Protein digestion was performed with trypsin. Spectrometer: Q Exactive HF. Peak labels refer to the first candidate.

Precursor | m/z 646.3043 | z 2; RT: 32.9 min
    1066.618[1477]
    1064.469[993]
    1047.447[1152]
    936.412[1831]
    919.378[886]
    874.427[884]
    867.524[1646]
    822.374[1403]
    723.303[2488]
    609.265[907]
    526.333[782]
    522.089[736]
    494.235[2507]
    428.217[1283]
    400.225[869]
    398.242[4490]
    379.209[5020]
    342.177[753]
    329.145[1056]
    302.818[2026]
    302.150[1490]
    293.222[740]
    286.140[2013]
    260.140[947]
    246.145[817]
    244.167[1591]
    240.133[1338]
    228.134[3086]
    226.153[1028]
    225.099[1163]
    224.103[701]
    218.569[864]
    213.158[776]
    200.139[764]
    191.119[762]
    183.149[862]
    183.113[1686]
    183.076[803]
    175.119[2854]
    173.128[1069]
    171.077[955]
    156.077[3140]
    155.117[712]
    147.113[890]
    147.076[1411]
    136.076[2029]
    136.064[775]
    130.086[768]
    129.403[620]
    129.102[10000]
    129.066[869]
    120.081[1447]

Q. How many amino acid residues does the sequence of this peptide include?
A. 12 amino acid residues.

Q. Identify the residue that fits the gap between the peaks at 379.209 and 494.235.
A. The difference is 115.026, which corresponds to aspartate (D), residue mass 115.027.

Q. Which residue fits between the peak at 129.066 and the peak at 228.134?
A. The gap comes to 99.068. The residue that fits is valine (V), residue mass 99.068.

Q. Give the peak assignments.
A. 379.21 y3, 228.13 b3, 175.12 y1, 494.24 y4, 723.30 y6, 936.41 y8, 120.08 imm. F, 822.37 y7, 1047.45 y9-NH3, 329.15 int. VND, 1064.47 y9, 609.27 y5, 129.07 b2, 200.14 a3, 342.18 int. VQN

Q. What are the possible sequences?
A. GAVQNVNDDGFR (almost certain, 99%)